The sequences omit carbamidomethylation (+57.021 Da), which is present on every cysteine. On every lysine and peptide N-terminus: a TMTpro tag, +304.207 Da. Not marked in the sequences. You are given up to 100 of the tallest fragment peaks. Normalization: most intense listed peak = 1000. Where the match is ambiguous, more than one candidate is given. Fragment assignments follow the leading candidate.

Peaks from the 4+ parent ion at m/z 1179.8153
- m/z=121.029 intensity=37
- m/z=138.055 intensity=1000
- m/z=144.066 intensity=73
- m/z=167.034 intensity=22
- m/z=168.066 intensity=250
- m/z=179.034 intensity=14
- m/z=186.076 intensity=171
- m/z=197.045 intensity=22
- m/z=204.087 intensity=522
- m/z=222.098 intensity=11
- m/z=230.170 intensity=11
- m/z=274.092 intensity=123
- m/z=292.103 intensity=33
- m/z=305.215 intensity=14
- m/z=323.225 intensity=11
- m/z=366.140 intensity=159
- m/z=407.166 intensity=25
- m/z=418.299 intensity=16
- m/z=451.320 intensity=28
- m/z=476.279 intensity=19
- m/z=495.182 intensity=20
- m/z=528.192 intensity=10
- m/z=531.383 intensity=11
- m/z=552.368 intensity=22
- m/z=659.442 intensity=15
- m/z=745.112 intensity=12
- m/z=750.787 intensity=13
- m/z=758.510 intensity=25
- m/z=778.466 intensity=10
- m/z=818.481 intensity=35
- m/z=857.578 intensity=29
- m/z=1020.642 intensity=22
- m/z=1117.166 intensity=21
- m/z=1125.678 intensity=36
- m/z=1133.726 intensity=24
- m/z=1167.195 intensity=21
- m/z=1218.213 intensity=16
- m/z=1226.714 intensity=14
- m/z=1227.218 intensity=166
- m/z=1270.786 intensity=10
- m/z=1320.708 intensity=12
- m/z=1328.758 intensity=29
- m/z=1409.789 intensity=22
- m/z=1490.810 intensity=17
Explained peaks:
HexNAc fragment: 138.06
HexNAc fragment: 144.07
HexNAc-2H2O: 168.07
HexNAc-H2O: 186.08
HexNAc: 204.09
NeuAc-H2O: 274.09
NeuAc: 292.10
whole tag: 305.22
HexHexNAc: 366.14
b1: 418.30
y1: 451.32
Hex2HexNAc: 528.19
b2: 531.38
y2: 552.37
b3: 659.44
Y0^3: 750.79
b4: 758.51
Y1^3: 818.48
b5: 857.58
b6: 1020.64
Y0^2: 1125.68
b7: 1133.73
Y1^2: 1227.22
b8: 1270.79
Y2^2: 1328.76
Y3^2: 1409.79
Y4^2: 1490.81
Leading candidate: LLQVVYLHSNNITK, glycosylated (about 2466 Da of glycan, composition uncertain)
ID confidence: probable
Other contenders: nothing close

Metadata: The sample material stems from Homo sapiens. Sample conditions: material: aortic valve leaflet; extract: guanidine HCl extract, glycopeptide enriched (HILIC-Z); multiplexed groups: control valve, noncalcified and calcified regions of diseased valve, pooled reference. The protein sample was treated with trypsin for digestion. These are HCD spectra acquired on Orbitrap Ascend.